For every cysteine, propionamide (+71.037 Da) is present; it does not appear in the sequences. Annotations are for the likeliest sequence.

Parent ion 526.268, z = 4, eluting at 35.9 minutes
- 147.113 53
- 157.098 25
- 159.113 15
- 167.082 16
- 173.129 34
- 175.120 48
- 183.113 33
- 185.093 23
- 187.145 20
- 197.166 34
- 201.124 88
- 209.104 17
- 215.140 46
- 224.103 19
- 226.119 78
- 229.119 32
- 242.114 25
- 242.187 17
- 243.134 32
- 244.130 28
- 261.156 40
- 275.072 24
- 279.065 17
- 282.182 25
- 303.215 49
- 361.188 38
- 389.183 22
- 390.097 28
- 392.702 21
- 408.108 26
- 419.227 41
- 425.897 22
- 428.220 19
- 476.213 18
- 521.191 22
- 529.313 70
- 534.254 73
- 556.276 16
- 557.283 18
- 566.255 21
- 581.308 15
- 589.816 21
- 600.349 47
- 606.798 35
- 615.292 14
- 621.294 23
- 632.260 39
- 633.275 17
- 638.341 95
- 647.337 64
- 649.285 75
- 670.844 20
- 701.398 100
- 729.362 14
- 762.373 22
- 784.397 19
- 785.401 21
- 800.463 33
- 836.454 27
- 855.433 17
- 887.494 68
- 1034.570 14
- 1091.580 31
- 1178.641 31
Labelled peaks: 147.113 y_1, 242.187 b_2, 244.130 y_2-NH3, 261.156 y_2, 390.097 int EM(+31.99)D-H2O, 392.702 y_7 2+, 408.108 int EM(+31.99)D, 419.227 y_4, 428.220 y_8 2+, 521.191 int LEM(+31.99)D, 606.798 y_11 2+, 621.294 a_5, 632.260 b_5-NH3, 647.337 y_6, 649.285 b_5, 670.844 y_12 2+, 762.373 b_6, 784.397 y_7, 855.433 y_8
Suggested sequence: KLEM(+31.99)DLKDLEAHIDSANK, very likely
PTMs: dioxidation on M4; Bonds covered: 10 of 17; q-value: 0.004; Neutral mass: 2101.043 Da

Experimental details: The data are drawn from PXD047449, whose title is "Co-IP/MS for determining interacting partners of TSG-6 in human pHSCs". The sample analysed here came from Homo sapiens. The digesting enzyme was trypsin. MS2 spectra: HCD, acquired on Orbitrap Fusion.